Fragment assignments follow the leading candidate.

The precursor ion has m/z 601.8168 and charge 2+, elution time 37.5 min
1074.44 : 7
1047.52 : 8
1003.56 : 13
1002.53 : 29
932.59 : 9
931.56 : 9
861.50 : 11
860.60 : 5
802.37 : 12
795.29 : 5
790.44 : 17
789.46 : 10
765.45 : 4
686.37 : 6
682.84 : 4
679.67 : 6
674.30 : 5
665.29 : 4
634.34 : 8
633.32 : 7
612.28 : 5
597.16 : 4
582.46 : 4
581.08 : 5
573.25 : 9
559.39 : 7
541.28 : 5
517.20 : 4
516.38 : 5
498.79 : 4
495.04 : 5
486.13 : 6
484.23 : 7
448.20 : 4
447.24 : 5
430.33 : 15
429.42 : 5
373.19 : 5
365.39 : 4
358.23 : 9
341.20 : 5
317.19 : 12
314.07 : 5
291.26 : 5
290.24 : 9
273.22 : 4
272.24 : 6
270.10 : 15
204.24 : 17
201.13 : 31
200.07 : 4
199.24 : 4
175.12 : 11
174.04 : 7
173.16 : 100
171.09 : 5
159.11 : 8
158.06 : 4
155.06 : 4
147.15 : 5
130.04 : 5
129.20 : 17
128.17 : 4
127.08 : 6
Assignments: y1-H2O = 129.20, y1 = 147.15, a2 = 173.16, b2 = 201.13, y2 = 204.24, b3 = 272.24, y3 = 317.19, a4 = 373.19, y4 = 430.33, y5-H2O = 541.28, y5 = 559.39, y6 = 674.30, y7 = 802.37, y8 = 931.56, y9 = 1002.53, y9 M+1 = 1003.56
First choice: TVAEQDELLGK (99%)
PTMs: none
Monoisotopic mass: 1201.6190 Da
Error: +0.0 ppm
Backbone bonds with an ion: 9 of 10
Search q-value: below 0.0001
Source protein: Adenosine 5'-phosphosulfate reductase (cysH, A0R0W2)
Residues: 102-112
Protein's organism: Mycolicibacterium smegmatis
Precursor neutral mass: 1201.619 Da
Stretches of unproven order: T1-V2

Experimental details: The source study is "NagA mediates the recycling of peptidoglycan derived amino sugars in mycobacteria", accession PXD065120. The sample under study is from Mycolicibacterium smegmatis. Experimental condition: material: whole cells; medium: Middlebrook 7H9; time: mid-exponential phase (OD600 0.8); genotype: wild type. The enzyme used for digestion was trypsin. Source instrument: Orbitrap Fusion. Fragment masses are of low resolution, good to about 0.5 m/z.